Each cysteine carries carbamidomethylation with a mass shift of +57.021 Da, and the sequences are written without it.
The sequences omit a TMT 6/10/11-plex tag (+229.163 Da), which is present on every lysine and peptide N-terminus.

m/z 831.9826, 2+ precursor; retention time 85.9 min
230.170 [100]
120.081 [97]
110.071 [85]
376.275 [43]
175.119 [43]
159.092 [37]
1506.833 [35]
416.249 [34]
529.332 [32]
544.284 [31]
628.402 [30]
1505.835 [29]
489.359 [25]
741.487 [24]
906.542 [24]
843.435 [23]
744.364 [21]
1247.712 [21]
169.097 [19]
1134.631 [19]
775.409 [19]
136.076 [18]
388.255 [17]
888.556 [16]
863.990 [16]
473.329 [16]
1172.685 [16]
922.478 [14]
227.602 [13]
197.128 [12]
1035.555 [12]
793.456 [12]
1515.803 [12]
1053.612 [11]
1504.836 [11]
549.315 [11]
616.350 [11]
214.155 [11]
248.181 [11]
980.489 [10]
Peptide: WIVLFPEGGFLR
Confidence: very high, 99%
Chemical formula: C80[13C]4H124N17[15N]O17 | Monoisotopic mass: 1661.9496 Da | Mass error: +0.6 ppm | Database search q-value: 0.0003
Ion assignments:
| m/z | ion |
|---|---|
| 175.12 | y1 |
| 549.32 | y5 |
| 775.41 | y7 |
| 922.48 | y8 |
| 1035.56 | y9 |
| 1134.63 | y10 |
| 1247.71 | y11 |
| 416.25 | b1 |
| 529.33 | b2 |
| 628.40 | b3 |
| 741.49 | b4 |
| 888.56 | b5 |
| 388.26 | a1 |
| 120.08 | immonium F |
| 159.09 | immonium W |
| 230.17 | cleaved tag |

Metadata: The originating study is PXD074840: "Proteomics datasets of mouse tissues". The sample is from Mus musculus. Recorded for this sample: strain: C57BL/6N; sex: male and female mixed in TMT set. Enzyme used for proteolysis: trypsin. Acquired on Orbitrap Exploris 240 with HCD.